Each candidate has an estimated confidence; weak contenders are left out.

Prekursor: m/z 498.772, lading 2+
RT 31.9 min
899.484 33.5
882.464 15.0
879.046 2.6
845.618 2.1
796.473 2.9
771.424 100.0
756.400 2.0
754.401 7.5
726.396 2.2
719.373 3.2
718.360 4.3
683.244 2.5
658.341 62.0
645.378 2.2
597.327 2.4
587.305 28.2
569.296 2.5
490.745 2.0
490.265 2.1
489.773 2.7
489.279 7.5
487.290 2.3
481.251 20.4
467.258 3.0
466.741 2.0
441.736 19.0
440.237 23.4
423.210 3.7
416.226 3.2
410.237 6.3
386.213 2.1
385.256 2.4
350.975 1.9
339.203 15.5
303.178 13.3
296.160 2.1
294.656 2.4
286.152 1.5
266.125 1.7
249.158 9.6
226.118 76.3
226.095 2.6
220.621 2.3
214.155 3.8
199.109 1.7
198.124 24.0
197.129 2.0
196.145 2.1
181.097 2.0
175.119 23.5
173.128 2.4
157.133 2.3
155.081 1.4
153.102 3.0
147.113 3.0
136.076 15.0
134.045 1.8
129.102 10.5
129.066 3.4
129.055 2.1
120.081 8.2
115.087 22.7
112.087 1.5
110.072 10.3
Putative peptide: PQLAFHQR (99%)
Modifications: none | Backbone bonds with an ion: 7 of 7 | Taxon: Homo sapiens | Residues the ladder does not order: none
Interpreted peaks: imm. H at 110.072 | imm. R-NH3 at 112.087 | imm. F at 120.081 | y1 at 175.119 | a2 at 198.124 | b2 at 226.118 | int(HQ) at 266.125 | y2-NH3 at 286.152 | y2 at 303.178 | b3 at 339.203 | y6²⁺ at 386.213 | b4 at 410.237 | y3-NH3 at 423.210 | y3 at 440.237 | y7-NH3²⁺ at 441.736 | y4-H2O at 569.296 | y4 at 587.305 | y5 at 658.341 | y6-NH3 at 754.401 | y6 at 771.424 | y7-NH3 at 882.464 | y7 at 899.484

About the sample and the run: The sample under study is from Homo sapiens. The peptide ions were fragmented by HCD.